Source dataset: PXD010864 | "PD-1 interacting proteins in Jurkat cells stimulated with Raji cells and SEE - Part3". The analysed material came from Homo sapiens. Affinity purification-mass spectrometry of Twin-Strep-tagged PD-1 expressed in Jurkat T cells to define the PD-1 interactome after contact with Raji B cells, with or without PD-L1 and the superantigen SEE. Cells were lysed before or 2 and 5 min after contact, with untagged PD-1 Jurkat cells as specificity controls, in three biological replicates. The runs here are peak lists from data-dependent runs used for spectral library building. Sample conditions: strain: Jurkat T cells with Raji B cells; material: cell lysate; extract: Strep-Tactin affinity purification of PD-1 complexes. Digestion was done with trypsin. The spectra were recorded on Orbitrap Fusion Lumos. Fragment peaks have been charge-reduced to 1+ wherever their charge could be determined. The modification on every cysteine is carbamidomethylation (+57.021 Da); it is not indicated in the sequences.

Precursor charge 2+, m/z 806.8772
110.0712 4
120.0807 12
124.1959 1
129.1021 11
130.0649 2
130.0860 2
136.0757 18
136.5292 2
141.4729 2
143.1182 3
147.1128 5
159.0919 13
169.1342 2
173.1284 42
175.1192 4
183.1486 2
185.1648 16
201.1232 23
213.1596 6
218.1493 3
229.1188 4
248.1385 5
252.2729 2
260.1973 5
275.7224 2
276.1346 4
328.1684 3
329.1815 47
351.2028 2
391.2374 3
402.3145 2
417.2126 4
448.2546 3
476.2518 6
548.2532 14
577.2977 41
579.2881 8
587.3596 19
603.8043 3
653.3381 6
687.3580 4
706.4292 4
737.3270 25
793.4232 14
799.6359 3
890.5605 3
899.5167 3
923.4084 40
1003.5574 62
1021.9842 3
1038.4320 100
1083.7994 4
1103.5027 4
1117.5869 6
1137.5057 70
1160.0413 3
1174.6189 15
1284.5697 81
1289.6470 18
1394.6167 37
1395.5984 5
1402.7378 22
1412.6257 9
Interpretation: SIQFVDWCPT(+27.99)GFK
ID confidence: probable
Mods: formylation on T10; Calculated monoisotopic mass: 1611.7392 Da; Precursor error: +0.4 ppm; Matched intensity: 67%; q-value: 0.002; Stretches of unproven order: S1-I2, P9-T10, G11-F12
Peaks accounted for: 120.08 -> immonium F, 129.10 -> y1-H2O, 130.09 -> y1-NH3, 147.11 -> y1, 159.09 -> immonium W, 173.13 -> a2, 201.12 -> b2, 248.14 -> internal QF-CO, 276.13 -> internal QF, 329.18 -> b3, 351.20 -> y3, 448.25 -> a4, 476.25 -> b4, 548.25 -> internal FVDW, 577.30 -> y5, 737.33 -> y6, 923.41 -> y7, 1038.43 -> y8, 1137.51 -> y9, 1284.57 -> y10, 1394.62 -> y11-H2O, 1395.60 -> y11-NH3, 1412.63 -> y11